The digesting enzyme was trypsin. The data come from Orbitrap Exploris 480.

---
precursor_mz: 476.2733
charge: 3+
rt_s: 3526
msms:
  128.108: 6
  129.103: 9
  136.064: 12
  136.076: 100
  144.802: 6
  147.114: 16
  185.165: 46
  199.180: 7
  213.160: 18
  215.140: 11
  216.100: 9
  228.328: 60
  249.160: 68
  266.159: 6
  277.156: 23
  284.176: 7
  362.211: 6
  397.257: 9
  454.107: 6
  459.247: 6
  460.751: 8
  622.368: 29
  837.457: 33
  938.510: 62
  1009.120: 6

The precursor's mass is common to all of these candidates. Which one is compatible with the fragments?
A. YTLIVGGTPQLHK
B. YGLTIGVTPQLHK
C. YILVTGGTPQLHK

C; YILVTGGTPQLHK. The b and y ions that match come to 6 for A, 5 for B and 8 for C.

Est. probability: 99%
Interpreted peaks: y1 (147.114), y2 (284.176), y3 (397.257), y5 (622.368), y6²⁺ (362.211), y8 (837.457), y9 (938.510), b2 (277.156), y1-H2O (129.103), y9-H2O²⁺ (460.751), a2 (249.160), LV-CO internal (185.165), LV internal (213.160), TGG internal (216.100), Imm-Y (136.076)